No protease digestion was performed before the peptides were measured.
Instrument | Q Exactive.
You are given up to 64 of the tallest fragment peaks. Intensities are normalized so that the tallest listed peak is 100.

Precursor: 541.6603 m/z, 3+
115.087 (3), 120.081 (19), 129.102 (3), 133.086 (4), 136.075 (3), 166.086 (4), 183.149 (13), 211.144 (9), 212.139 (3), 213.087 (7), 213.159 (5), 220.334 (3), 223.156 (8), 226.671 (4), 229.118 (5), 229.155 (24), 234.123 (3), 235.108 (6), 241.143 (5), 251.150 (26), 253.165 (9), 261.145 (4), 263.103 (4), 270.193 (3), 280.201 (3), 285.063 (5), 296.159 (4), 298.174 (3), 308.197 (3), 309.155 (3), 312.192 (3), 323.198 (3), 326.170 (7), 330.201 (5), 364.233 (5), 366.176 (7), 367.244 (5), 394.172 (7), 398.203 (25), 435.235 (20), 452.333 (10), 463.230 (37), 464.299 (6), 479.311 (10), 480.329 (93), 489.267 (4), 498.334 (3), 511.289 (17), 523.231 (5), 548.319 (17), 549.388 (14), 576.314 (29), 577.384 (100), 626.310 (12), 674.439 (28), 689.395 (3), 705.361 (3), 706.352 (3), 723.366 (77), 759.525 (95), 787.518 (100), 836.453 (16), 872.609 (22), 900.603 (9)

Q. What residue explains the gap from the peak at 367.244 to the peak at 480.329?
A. The spacing of 113.085 matches leucine or isoleucine (L/I), whose residue mass is 113.084.

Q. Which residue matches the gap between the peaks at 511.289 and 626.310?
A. Gap of 115.021 observed, consistent with residue mass 115.027 for aspartate (D).

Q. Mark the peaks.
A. y(2)+ at 261.15; y(3)+ at 398.20; y(4)+ at 511.29; y(5)+ at 626.31; y(6)+ at 723.37; y(7)+ at 836.45; b(2)+ at 270.19; b(3)+ at 367.24; b(4)+ at 480.33; b(5)+ at 577.38; b(6)+ at 674.44; b(7)+ at 787.52; b(8)+ at 900.60; y(6)-H2O+ at 705.36; b(2)-NH3+ at 253.17; a(4)+ at 452.33; a(5)+ at 549.39; a(7)+ at 759.53; a(8)+ at 872.61; int. PL-CO at 183.15; int. PL at 211.14; int. PD at 213.09; int. LH-CO at 223.16; int. DL at 229.12; int. LH at 251.15; int. PLP at 308.20; int. LPD at 326.17; int. LHL at 364.23; int. DLH at 366.18; int. PDLH at 463.23; int. RPLP at 464.30; int. PDLHL at 576.31

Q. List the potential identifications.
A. LRPLPPILPDLHLE
Probability: 99%